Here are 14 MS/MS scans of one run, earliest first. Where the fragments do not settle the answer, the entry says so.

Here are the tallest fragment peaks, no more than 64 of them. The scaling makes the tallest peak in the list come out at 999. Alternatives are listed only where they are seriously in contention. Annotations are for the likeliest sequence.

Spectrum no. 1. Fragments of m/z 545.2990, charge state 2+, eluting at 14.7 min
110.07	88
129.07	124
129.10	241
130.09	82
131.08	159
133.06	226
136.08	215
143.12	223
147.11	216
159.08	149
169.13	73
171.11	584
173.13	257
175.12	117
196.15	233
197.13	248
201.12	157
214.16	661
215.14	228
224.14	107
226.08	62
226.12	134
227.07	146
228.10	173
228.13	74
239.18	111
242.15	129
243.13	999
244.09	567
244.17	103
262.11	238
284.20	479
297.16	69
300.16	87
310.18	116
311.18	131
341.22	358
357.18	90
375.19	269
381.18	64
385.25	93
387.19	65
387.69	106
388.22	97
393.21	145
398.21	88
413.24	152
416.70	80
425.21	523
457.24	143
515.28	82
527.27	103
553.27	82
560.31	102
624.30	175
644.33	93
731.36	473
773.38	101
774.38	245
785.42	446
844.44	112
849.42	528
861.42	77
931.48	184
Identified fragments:
175.12: y1 +R
388.22: y7++
201.12: b2 +TV
515.28: b5 +NTV
644.33: b6 +E
731.36: b7 +S
844.44: b8 +L
297.16: b3-H2O
173.13: a2
Likeliest peptide: TVNTVESLAR, 0.80 / anything else, 0.20
Observed mass: 1088.583 Da

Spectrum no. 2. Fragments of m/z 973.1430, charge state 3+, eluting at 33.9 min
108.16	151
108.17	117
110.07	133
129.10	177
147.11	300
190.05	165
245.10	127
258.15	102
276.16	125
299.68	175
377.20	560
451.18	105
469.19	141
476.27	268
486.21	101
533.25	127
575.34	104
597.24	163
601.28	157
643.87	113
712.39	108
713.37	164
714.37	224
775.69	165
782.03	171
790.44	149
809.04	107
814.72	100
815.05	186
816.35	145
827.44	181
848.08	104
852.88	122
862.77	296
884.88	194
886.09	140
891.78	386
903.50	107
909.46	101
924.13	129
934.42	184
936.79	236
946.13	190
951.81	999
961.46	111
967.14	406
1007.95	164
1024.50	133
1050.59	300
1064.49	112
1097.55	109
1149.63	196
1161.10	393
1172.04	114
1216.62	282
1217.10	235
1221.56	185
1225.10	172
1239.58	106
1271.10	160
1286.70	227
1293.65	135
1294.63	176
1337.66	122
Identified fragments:
147.11: y1 +K
276.16: y2 +E
377.20: y3 +T
476.27: y4 +V
575.34: y5 +V
790.44: y7 +SQ
903.50: y8 +I
1050.59: y9 +F
1149.63: y10 +V
1286.70: y11 +H
643.87: y11++
712.39: y12++ +H
1161.10: y20++
1225.10: y21++ +Q
1293.65: y22++ +H
862.77: y22+++
891.78: y23+++ +S
924.13: y24+++ +P
245.10: b2 +M[Oxidation]P
469.19: b4 +SH
597.24: b5 +Q
816.35: b14++
884.88: b15++ +H
934.42: b16++ +V
1007.95: b17++ +F
1064.49: b18++ +I
1172.04: b20++ +SQ
1221.56: b21++ +V
1271.10: b22++ +V
129.10: y1-H2O
258.15: y2-H2O
1216.62: y21-NH3++
451.18: b4-H2O
533.25: b5-CH4SO
951.81: precursor-CH4SO+++
967.14: precursor-H2O+++
110.07: H immonium
Likeliest peptide: M[Oxidation]PSHQGAEQQQQQHHVFISQVVTEK, 0.99
Theoretical neutral mass: 2916.3937 Da
Bonds covered: 16 of 24
Source protein: Protein transport protein Sec31A (SEC31A, O94979)
Protein's organism: Homo sapiens
Observed mass: 2916.407 Da

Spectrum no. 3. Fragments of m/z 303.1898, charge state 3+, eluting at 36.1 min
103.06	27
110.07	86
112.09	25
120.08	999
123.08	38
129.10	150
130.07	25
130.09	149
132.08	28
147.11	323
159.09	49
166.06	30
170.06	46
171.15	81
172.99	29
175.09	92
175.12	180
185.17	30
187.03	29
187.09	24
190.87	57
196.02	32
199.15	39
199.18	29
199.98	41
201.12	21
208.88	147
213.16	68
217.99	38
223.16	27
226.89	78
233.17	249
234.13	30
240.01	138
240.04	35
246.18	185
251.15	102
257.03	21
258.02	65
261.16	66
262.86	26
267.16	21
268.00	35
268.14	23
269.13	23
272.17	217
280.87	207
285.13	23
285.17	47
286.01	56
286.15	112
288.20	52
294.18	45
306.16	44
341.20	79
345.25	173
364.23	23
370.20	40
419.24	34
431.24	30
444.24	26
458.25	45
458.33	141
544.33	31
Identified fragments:
147.11: y1 +K
294.18: y2 +F
431.24: y3 +H
544.33: y4 +L
341.20: y5++ +H
364.23: b3 +LLH
129.10: y1-H2O
130.09: y1-NH3
199.18: a2
110.07: H immonium
120.08: F immonium
Likeliest peptide: LLHLHFK, 0.98
Theoretical neutral mass: 906.5440 Da
Bonds covered: 5 of 6
Source protein: Centromere protein X (CENPX, A8MT69)
Protein's organism: Homo sapiens
Observed mass: 906.548 Da

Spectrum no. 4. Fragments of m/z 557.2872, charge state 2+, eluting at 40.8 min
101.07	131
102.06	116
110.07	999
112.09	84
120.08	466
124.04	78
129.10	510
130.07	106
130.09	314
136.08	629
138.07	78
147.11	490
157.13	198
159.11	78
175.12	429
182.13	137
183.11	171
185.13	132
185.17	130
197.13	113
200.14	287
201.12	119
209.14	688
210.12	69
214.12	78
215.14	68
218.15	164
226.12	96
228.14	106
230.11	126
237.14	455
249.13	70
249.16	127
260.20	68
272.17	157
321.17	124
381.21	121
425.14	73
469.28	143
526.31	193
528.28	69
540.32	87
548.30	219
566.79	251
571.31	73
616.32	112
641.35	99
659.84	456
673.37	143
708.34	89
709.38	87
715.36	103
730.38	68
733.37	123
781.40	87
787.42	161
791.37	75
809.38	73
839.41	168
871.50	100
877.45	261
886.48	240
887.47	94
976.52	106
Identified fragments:
147.11: y1 +K
218.15: y2 +A
381.21: y3 +Y
528.28: y4 +F
730.38: y6 +TT
877.45: y7 +F
976.52: y8 +V
237.14: b2 +HV
733.37: b6
129.10: y1-H2O
130.09: y1-NH3
200.14: y2-H2O
201.12: y2-NH3
715.36: b6-H2O
209.14: a2
249.13: int. FT
110.07: H immonium
120.08: F immonium
136.08: Y immonium
Likeliest peptide: HVFTTFYAK, 0.90
Theoretical neutral mass: 1112.5655 Da
Bonds covered: 7 of 8
Source protein: Transmembrane protein 70, mitochondrial (TMEM70, Q9BUB7)
Protein's organism: Homo sapiens
Observed mass: 1112.560 Da

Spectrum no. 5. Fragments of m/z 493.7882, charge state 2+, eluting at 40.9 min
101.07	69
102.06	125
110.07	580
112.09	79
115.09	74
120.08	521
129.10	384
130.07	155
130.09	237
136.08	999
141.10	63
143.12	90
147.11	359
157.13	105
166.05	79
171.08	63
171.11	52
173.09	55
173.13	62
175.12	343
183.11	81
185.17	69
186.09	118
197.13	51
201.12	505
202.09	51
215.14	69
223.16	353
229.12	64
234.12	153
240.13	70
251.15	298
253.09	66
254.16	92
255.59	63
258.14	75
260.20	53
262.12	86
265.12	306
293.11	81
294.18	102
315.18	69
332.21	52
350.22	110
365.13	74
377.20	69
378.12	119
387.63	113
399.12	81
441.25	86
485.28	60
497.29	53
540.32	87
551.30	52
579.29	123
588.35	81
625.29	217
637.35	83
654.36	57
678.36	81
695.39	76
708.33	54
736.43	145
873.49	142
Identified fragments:
147.11: y1 +K
377.20: y3 +TE
736.43: y6 +VFL
251.15: b2 +HI
350.22: b3 +V
497.29: b4 +F
129.10: y1-H2O
130.09: y1-NH3
258.14: y2-H2O
332.21: b3-H2O
223.16: a2
485.28: precursor-NH3++
102.06: E immonium
110.07: H immonium
120.08: F immonium
Likeliest peptide: HIVFLTEK, 0.99
Theoretical neutral mass: 985.5597 Da
Bonds covered: 5 of 7
Source protein: Protein TASOR (TASOR, Q9UK61)
Protein's organism: Homo sapiens
Observed mass: 985.562 Da

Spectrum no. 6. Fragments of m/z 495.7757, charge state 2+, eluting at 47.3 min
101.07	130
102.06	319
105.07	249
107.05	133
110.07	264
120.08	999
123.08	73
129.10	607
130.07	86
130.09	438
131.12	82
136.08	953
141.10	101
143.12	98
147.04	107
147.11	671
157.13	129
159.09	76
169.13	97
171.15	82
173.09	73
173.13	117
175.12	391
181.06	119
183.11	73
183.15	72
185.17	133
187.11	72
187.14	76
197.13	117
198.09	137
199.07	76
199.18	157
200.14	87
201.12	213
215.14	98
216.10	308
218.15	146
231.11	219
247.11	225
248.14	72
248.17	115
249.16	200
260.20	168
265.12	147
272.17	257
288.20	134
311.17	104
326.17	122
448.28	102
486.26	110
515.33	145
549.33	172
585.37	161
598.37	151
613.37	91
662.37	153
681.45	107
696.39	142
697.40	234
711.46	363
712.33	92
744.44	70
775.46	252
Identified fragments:
175.12: y1 +R
288.20: y2 +I
515.33: y4 +NL
662.37: y5 +M[Oxidation]
775.46: y6 +L
216.10: b2 +SQ
598.37: y5-CH4SO
711.46: y6-CH4SO
198.09: b2-H2O
199.07: b2-NH3
311.17: b3-H2O
101.07: Q immonium
Likeliest peptide: SQLM[Oxidation]NLIR, 0.90
Theoretical neutral mass: 989.5328 Da
Bonds covered: 5 of 7
Source protein: Immediate early response 3-interacting protein 1 (IER3IP1, Q9Y5U9)
Protein's organism: Homo sapiens
Observed mass: 989.537 Da

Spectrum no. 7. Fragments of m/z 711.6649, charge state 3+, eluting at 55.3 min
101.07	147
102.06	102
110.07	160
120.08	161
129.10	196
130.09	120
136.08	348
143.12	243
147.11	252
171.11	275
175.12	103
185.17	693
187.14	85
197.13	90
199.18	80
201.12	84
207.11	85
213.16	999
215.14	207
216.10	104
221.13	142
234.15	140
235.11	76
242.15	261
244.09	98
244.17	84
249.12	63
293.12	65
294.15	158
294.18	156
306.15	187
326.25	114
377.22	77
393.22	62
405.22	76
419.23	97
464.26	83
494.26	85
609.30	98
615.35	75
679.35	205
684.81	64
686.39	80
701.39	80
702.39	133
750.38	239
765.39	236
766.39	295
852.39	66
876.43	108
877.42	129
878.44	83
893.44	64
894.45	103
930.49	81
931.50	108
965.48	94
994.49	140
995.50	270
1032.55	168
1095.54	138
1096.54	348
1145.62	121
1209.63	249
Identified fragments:
147.11: y1 +K
294.15: y2 +M[Oxidation]
393.22: y3 +V
679.35: y6 +SQA
750.38: y7 +A
878.44: y8 +Q
965.48: y9 +S
171.11: b2 +GL
242.15: b3 +A
405.22: b4 +Y
129.10: y1-H2O
130.09: y1-NH3
615.35: y6-CH4SO
686.39: y7-CH4SO
143.12: a2
377.22: a4
101.07: Q immonium
102.06: E immonium
136.08: Y immonium
Likeliest peptide: GLAYVEYENESQASQAVM[Oxidation]K, 0.99
Theoretical neutral mass: 2131.9732 Da
Bonds covered: 10 of 18
Source protein: Spliceosome associated factor 3, U4/U6 recycling protein (SART3, Q15020)
Protein's organism: Homo sapiens
Observed mass: 2131.973 Da

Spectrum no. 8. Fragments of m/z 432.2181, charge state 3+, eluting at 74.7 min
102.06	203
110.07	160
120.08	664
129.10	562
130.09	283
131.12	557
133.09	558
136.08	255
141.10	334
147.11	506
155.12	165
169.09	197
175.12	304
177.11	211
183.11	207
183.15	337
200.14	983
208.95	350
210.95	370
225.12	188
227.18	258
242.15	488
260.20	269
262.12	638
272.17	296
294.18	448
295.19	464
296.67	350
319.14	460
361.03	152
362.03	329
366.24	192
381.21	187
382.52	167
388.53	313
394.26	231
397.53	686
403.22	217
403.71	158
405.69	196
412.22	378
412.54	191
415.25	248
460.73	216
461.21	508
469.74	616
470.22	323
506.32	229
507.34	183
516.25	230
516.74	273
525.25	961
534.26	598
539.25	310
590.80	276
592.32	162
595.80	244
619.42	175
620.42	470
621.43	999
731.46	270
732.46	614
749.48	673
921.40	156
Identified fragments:
147.11: y1 +K
294.18: y2 +F
405.69: y7++
534.26: y10++ +ASV
590.80: y11++ +L
129.10: y1-H2O
130.09: y1-NH3
525.25: y10-H2O++
200.14: a2
120.08: F immonium
Likeliest peptide: NLASVDDGTQFK, 0.90
Theoretical neutral mass: 1293.6201 Da
Bonds covered: 5 of 11
Source protein: Zinc finger protein 57 (ZNF57, Q68EA5)
Protein's organism: Homo sapiens
Observed mass: 1293.632 Da

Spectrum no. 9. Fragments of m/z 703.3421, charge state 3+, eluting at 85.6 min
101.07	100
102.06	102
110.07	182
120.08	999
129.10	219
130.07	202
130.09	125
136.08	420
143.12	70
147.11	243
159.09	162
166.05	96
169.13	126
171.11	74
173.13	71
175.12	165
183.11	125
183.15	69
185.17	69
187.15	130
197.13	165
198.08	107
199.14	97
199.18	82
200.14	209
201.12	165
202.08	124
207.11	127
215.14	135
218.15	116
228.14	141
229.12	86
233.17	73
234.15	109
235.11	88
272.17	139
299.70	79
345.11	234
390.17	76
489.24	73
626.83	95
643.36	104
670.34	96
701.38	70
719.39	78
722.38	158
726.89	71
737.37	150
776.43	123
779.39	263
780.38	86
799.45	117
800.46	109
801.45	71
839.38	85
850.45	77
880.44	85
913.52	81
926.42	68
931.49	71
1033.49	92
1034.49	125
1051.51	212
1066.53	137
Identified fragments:
147.11: y1 +K
234.15: y2 +S
722.38: y6
779.39: y7 +G
880.44: y8 +T
1051.51: y10 +GN
228.14: b2 +QV
129.10: y1-H2O
130.09: y1-NH3
489.24: y9-NH3++
1033.49: y10-H2O
1034.49: y10-NH3
926.42: b8-H2O
101.07: a1
200.14: a2
390.17: int. PYE
102.06: E immonium
120.08: F immonium
136.08: Y immonium
Likeliest peptide: QVYDGFSFIGNTGPYEVSK, 0.90
Theoretical neutral mass: 2106.9898 Da
Bonds covered: 7 of 18
Source protein: Translin-associated protein X (TSNAX, Q99598)
Protein's organism: Homo sapiens
Observed mass: 2107.004 Da

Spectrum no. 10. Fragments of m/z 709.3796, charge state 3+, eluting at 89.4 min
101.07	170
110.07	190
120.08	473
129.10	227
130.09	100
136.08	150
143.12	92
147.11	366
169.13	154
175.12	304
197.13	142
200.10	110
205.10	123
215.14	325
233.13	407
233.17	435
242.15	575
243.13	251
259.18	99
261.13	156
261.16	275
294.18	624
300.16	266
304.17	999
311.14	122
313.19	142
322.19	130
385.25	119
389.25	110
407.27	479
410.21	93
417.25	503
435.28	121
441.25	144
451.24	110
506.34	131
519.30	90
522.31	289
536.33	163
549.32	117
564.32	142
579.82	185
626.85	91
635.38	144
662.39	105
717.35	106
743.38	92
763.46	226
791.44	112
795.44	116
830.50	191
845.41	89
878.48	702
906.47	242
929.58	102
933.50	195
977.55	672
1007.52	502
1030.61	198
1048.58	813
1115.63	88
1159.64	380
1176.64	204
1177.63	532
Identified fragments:
147.11: y1 +K
830.50: y7
1115.63: y10 +GLD
626.85: y11++ +H
795.44: y14++ +SLH
933.50: y16++ +FE
261.13: b2 +M[Oxidation]L
129.10: y1-H2O
130.09: y1-NH3
549.32: y10-H2O++
197.13: b2-CH4SO
233.13: a2
101.07: Q immonium
110.07: H immonium
120.08: F immonium
Likeliest peptide: M[Oxidation]LFESLHHGLDDIQTLIK, 0.90
Theoretical neutral mass: 2125.0878 Da
Bonds covered: 6 of 17
Source protein: tRNA (guanine(27)-N(2))-dimethyltransferase (TRMT1L, Q7Z2T5)
Protein's organism: Homo sapiens
Observed mass: 2125.117 Da

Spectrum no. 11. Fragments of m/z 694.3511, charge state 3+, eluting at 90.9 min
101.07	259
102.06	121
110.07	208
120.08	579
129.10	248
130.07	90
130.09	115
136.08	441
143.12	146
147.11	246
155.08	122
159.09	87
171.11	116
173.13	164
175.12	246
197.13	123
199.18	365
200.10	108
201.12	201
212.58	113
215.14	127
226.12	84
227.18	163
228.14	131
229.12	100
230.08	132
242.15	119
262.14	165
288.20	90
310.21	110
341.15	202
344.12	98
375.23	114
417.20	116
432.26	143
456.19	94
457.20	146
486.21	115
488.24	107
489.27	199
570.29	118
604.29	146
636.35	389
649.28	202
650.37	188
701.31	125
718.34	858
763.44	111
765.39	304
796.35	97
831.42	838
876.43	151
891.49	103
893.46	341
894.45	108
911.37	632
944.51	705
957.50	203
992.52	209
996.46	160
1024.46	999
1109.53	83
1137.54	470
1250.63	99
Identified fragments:
147.11: y1 +K
262.14: y2 +D
375.23: y3 +L
489.27: y4 +N
604.29: y5 +D
718.34: y6 +N
831.42: y7 +I
944.51: y8 +I
486.21: b4
649.28: b5 +Y
796.35: b6 +F
911.37: b7 +D
456.19: b7++
1024.46: b8 +L
1137.54: b9 +I
1250.63: b10 +I
129.10: y1-H2O
130.09: y1-NH3
701.31: y6-NH3
996.46: a8
199.18: int. LI-CO
201.12: int. DL-CO
227.18: int. LI
228.14: int. IN
229.12: int. DL
230.08: int. ND
344.12: int. NDN
110.07: H immonium
120.08: F immonium
136.08: Y immonium
Likeliest peptide: AYNHYFDLIIINDNLDK, 0.99
Theoretical neutral mass: 2080.0266 Da
Bonds covered: 13 of 16
Source protein: Protein PALS2 (PALS2, Q9NZW5)
Protein's organism: Homo sapiens
Observed mass: 2080.031 Da

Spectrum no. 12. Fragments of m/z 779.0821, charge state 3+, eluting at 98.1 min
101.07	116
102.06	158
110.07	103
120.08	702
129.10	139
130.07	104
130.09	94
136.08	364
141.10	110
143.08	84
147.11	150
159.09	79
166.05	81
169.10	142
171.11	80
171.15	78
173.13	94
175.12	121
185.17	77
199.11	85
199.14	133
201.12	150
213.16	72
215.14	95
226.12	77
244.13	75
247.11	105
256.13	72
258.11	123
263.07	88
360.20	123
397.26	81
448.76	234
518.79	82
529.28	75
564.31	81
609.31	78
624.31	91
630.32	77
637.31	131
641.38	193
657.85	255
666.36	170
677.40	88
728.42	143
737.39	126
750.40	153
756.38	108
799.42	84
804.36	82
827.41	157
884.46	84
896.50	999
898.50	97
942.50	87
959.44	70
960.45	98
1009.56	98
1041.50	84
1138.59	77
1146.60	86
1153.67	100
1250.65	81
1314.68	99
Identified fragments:
147.11: y1 +K
397.26: y3 +HI
641.38: y5 +PF
728.42: y6 +S
896.50: y8 +PA
448.76: y8++
624.31: b5
737.39: b6 +L
884.46: b7 +F
129.10: y1-H2O
130.09: y1-NH3
247.11: b2-H2O
360.20: b3-H2O
141.10: int. PA-CO
169.10: int. PA
185.17: int. VL-CO
213.16: int. VL
215.14: int. TI
256.13: int. PAS
258.11: int. QE
637.31: int. PASPFH
101.07: Q immonium
102.06: E immonium
110.07: H immonium
120.08: F immonium
136.08: Y immonium
Likeliest peptide: YTIM[Oxidation]VLFANQEIPASPFHIK, 0.90
Theoretical neutral mass: 2334.2082 Da
Bonds covered: 8 of 19
Source protein: Filamin-C (FLNC, Q14315)
Protein's organism: Homo sapiens
Observed mass: 2334.224 Da

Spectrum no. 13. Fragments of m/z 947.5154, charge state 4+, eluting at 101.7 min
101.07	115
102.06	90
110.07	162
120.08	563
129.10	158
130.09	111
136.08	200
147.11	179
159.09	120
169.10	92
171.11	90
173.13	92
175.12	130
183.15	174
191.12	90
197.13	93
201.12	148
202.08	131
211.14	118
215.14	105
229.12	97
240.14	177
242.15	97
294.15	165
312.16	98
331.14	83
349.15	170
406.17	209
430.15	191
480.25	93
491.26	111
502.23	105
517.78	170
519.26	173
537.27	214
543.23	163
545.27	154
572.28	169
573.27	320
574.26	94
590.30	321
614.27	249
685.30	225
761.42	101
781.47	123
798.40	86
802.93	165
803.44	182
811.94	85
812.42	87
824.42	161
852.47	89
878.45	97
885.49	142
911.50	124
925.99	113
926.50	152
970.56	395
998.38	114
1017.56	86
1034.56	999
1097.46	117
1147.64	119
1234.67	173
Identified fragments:
147.11: y1 +K
294.15: y2 +M[Oxidation]
480.25: y4 +SV
537.27: y5 +G
824.42: y8 +STV
1034.56: y10 +PL
517.78: y10++
1147.64: y11 +L
1234.67: y12 +S
202.08: b2 +NS
349.15: b3 +F
406.17: b4 +G
519.26: b5 +L
590.30: b6 +A
129.10: y1-H2O
130.09: y1-NH3
970.56: y10-CH4SO
331.14: b3-H2O
502.23: b5-NH3
572.28: b6-H2O
573.27: b6-NH3
925.99: b19-H2O++
926.50: b19-NH3++
491.26: a5
169.10: int. AP
171.11: int. GL
173.13: int. LS-CO
183.15: int. PL-CO
201.12: int. LS
211.14: int. PL
229.12: int. VE
240.14: int. APA
242.15: int. LQ
101.07: Q immonium
102.06: E immonium
110.07: H immonium
120.08: F immonium
Likeliest peptide: NSFGLAPAAPLQVHAPLSPNQTVEISLPLSTVGSVM[Oxidation]K, 0.90
Theoretical neutral mass: 3786.0026 Da
Bonds covered: 13 of 36
Source protein: AP-1 complex subunit beta-1 (AP1B1, Q10567)
Protein's organism: Homo sapiens
Observed mass: 3786.032 Da

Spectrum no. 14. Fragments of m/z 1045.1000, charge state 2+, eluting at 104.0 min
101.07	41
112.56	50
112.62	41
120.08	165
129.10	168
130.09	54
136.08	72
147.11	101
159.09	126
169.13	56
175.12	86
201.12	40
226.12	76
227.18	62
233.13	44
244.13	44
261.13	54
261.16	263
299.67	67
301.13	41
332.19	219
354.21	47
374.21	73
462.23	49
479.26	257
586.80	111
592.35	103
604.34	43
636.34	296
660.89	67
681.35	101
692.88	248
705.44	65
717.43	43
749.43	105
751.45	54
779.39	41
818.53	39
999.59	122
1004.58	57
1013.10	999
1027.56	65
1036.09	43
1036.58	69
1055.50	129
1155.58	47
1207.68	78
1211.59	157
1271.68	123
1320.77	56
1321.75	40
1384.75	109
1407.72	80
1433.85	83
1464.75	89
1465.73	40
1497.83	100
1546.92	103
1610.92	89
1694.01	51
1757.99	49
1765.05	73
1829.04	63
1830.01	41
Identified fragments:
147.11: y1 +K
261.16: y2 +N
332.19: y3 +A
479.26: y4 +F
592.35: y5 +L
705.44: y6 +L
818.53: y7 +L
751.45: y13++
261.13: b2 +M[Oxidation]L
374.21: b3 +L
586.80: b10++
1271.68: b11 +V
636.34: b11++
1384.75: b12 +L
692.88: b12++
1497.83: b13 +L
749.43: b13++
1610.92: b14 +L
1757.99: b15 +F
1829.04: b16 +A
129.10: y1-H2O
130.09: y1-NH3
244.13: y2-NH3
462.23: y4-NH3
1155.58: b10-NH3
1207.68: b11-CH4SO
1433.85: b13-CH4SO
1546.92: b14-CH4SO
233.13: a2
1013.10: precursor-CH4SO++
1036.09: precursor-H2O++
1036.58: precursor-NH3++
227.18: int. LL
120.08: F immonium
Likeliest peptide: M[Oxidation]LLVDELRDAVLLLFANK, 0.99
Theoretical neutral mass: 2088.1653 Da
Bonds covered: 11 of 17
Source protein: ADP-ribosylation factor 4 (ARF4, P18085)
Protein's organism: Homo sapiens
Observed mass: 2088.185 Da

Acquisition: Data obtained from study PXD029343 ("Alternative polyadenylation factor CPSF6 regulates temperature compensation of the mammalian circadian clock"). The sample analysed here came from Homo sapiens. Cells lysed in 4% SDS, reduced/alkylated, acetone-precipitated, LysC/trypsin digested, SDB-RPS StageTip cleanup; 120-min gradient on 50-cm C18 column, nanoLC 1200 coupled to Q Exactive HF-X, data-dependent top-15, label-free quantification. Sample details: strain: U-2 OS; material: cells. Cleavage enzyme: trypsin. Frag. method: HCD.